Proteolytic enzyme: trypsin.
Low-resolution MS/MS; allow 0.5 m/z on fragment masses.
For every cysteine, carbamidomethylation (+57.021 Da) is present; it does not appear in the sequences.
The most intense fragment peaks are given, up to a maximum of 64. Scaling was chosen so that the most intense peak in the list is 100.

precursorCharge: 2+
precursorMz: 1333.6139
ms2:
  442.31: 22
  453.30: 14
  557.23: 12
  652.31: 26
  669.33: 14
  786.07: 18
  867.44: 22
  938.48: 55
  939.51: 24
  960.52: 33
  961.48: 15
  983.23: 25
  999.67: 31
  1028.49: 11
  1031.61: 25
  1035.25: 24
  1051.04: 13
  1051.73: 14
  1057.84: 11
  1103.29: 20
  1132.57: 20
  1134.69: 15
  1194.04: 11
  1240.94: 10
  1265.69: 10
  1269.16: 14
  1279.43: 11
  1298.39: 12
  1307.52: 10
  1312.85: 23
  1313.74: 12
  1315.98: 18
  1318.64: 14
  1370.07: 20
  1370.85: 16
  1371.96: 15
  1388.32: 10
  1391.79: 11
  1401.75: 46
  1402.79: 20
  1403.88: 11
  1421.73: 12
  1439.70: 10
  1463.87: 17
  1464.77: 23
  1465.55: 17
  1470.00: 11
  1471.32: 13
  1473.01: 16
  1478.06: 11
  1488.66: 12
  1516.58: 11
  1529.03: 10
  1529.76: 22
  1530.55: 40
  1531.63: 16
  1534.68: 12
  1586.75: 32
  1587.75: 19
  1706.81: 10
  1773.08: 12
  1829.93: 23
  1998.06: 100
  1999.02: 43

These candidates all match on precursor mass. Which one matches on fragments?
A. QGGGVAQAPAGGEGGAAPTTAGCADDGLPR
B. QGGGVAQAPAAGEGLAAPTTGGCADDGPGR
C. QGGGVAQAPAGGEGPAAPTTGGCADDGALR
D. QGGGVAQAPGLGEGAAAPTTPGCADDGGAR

A, namely QGGGVAQAPAGGEGGAAPTTAGCADDGLPR. The matched b and y ions number 21 for A, 10 for B, 11 for C and 7 for D.

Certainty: almost certain
Fragment matches: 442.31 (y4 or a6), 453.30 (b6-NH3), 652.31 (b8-NH3), 669.33 (b8), 960.52 (y9), 961.48 (y9 isotope), 999.67 (y22++), 1031.61 (y10), 1035.25 (y23++), 1132.57 (y11), 1134.69 (y25++), 1265.69 (b16), 1318.64 (b17-H2O), 1401.75 (y14), 1402.79 (y14 isotope), 1529.76 (y16), 1534.68 (b19), 1586.75 (y17), 1587.75 (y17 isotope), 1706.81 (b21), 1829.93 (y20), 1998.06 (y22), 1999.02 (y22 isotope)